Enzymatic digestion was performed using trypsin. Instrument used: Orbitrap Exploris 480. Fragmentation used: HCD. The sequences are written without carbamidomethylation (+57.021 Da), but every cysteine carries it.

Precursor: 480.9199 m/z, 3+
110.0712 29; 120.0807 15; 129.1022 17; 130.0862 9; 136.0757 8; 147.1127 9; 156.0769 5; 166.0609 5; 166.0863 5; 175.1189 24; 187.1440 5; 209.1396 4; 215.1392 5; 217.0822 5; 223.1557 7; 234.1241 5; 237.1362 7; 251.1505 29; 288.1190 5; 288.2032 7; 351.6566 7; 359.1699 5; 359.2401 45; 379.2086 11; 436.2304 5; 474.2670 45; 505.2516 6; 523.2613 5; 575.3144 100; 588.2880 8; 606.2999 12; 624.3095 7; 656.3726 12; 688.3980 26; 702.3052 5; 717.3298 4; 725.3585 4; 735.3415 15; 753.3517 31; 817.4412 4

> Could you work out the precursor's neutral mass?
It is 1439.738 Da, since (m/z − 1.00728) × 3 gives that value.

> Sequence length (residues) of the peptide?
The peptide has 13 residues.

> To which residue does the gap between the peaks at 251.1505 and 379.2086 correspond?
The gap equals 128.0581 and corresponds to glutamine (Q), which has a residue mass of 128.0586.

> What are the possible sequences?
{"LHQGSTEITDAIR": "near certain"}

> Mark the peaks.
575.3144 (y5), 474.2670 (y4), 359.2401 (y3), 753.3517 (b7), 110.0712 (Imm-H), 251.1505 (b2), 688.3980 (y6), 175.1189 (y1), 735.3415 (b7-18), 606.2999 (b6-18), 379.2086 (b3), 223.1557 (a2), 624.3095 (b6), 288.2032 (y2), 505.2516 (b5-18), 436.2304 (b4), 215.1392 (internal-IT), 523.2613 (b5), 288.1190 (internal-TDA), 187.1440 (internal-IT-28), 217.0822 (internal-TD), 725.3585 (a7), 817.4412 (y7)

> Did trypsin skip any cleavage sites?
No.

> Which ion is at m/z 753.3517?
The peak at m/z 753.3517 comes from b7, that is, the first 7 residues (LHQGSTE), charge 1+.